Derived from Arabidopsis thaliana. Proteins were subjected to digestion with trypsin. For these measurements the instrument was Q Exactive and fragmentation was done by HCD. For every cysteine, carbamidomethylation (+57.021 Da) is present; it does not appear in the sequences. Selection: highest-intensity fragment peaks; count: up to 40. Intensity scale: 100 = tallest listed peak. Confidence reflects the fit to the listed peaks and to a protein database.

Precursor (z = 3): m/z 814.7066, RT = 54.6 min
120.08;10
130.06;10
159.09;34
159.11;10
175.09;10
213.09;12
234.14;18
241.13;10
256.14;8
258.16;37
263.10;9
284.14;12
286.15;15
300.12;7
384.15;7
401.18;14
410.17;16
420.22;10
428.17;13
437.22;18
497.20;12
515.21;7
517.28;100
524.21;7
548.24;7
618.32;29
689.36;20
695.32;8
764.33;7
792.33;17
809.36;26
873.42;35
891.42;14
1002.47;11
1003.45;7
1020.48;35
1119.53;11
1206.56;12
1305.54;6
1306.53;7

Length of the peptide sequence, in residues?
20 residues.

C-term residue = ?
The residue is lysine (K).

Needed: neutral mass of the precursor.
A neutral mass of 2441.098 Da follows from (m/z − 1.00728) × 3.

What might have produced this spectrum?
WVDFFNPDSQSVEW[Oxidation]ATPWSK
Posterior probability: 90%

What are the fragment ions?
517.28 is y4, 258.16 is a2, 1020.48 is y8, 873.42 is y7-H2O, 159.09 is immonium W, 618.32 is y5, 809.36 is b6, 689.36 is y6, 234.14 is y2, 437.22 is y7-H2O^2, 792.33 is b6-NH3, 410.17 is int DFF, 286.15 is b2, 891.42 is y7, 401.18 is b3, 428.17 is int PDSQ, 1206.56 is y10, 213.09 is int PD, 284.14 is int PW, 1002.47 is y8-H2O, 1119.53 is y9, 120.08 is immonium F, 420.22 is y3, 263.10 is int DF, 256.14 is int PW-CO, 695.32 is b5, 524.21 is int DFFN, 515.21 is int PDSQS, 548.24 is b4, 300.12 is int PDS, 1306.53 is b11-NH3, 1305.54 is b11-H2O